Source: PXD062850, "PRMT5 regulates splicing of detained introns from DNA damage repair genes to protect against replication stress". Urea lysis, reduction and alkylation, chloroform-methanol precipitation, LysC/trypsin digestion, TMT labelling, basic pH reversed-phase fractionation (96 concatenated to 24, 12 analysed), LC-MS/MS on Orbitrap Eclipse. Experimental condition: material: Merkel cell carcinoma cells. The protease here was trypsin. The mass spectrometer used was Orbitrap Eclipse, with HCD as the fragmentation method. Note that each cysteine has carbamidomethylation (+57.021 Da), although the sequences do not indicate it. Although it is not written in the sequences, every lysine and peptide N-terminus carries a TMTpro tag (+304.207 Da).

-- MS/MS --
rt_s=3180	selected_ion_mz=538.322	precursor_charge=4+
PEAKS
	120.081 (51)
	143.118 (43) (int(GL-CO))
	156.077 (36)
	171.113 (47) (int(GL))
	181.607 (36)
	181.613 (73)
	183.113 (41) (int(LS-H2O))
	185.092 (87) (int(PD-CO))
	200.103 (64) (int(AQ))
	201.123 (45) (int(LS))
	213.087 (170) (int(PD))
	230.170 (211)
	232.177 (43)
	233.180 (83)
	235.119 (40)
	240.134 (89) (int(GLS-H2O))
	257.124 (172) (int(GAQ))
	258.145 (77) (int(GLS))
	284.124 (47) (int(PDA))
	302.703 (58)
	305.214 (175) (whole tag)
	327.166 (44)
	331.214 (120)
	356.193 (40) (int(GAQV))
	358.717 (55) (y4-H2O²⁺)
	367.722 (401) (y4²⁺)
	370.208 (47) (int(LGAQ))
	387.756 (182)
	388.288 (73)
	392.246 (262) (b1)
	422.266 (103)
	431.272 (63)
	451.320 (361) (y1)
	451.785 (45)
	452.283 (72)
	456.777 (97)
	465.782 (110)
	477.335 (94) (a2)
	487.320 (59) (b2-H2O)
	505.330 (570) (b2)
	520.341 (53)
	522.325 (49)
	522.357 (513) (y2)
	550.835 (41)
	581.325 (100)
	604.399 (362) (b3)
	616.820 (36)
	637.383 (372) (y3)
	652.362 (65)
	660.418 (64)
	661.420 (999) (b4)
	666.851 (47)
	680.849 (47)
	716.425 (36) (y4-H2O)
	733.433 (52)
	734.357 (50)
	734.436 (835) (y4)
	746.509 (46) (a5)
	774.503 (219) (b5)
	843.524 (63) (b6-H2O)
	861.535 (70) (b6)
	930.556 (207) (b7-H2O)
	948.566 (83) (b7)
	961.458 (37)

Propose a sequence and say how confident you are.
SIVGLSSLGAQVPDAK
Certainty: almost certain

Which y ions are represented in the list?
y1, y2, y3 and y4.

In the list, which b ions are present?
b1, b2, b3, b4, b5, b6 and b7.

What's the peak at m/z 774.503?
mz=774.503; ion=b5; description=the first 5 residues (SIVGL), charge 1+